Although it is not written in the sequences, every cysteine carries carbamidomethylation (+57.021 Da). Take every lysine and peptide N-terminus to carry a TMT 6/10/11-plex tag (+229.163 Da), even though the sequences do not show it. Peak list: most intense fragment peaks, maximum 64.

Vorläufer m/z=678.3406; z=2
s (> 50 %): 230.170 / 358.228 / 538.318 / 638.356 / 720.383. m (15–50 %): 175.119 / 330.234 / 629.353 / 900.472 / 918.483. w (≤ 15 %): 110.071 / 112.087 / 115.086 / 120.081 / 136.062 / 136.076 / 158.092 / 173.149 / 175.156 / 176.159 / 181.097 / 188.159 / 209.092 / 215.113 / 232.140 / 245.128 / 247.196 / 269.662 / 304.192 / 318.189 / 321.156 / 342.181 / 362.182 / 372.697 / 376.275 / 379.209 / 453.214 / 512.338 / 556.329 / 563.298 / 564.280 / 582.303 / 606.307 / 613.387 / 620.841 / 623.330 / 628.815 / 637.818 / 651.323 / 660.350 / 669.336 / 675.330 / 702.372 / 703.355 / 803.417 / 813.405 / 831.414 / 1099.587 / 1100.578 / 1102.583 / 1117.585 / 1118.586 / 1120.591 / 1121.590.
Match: QPT[Phospho]PPFFGR
ID confidence: 0.99
Modified residues: phosphorylation on T3; Chemical formula: C58[13C]4H92N14[15N]O17P; Calculated monoisotopic mass: 1354.6638 Da; Precursor error: +2.1 ppm; Intensity explained: 62%; Backbone bonds with an ion: 6 of 8; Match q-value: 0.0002; Organism: Rattus norvegicus; Observed mass: 1354.667 Da; Order not shown by the fragments: P2-T3, P5-F6
Marked peaks: 175.119 [y1] | 232.140 [y2] | 379.209 [y3] | 623.330 [y5] | 720.383 [y6] | 358.228 [b1] | 158.092 [y1-NH3] | 215.113 [y2-NH3] | 362.182 [y3-NH3] | 606.307 [y5-NH3] | 703.355 [y6-NH3] | 803.417 [y7-H3PO4] | 900.472 [y8-H3PO4] | 538.318 [b3-H3PO4] | 330.234 [a1] | 629.353 [precursor-H3PO4++] | 669.336 [precursor-H2O++] | 245.128 [PF internal] | 342.181 [PPF internal] | 112.087 [R-NH3 immonium] | 120.081 [F immonium] | 230.170 [cleaved tag]

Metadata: Origin (species): Rattus norvegicus. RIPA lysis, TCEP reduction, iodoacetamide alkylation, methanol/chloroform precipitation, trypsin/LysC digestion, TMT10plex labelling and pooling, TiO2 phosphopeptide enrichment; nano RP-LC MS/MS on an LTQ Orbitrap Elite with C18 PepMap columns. Recorded for this sample: strain: INS-1E; material: cell lysate; medium: Krebs-Ringer bicarbonate HEPES buffer; extract: TiO2 phosphopeptide-enriched; multiplexed conditions: high glucose 16.7 mM and low glucose 2.5 mM at 5, 30 and 60 min. Digestion enzyme: trypsin. What were the spectra measured on? LTQ Orbitrap Elite.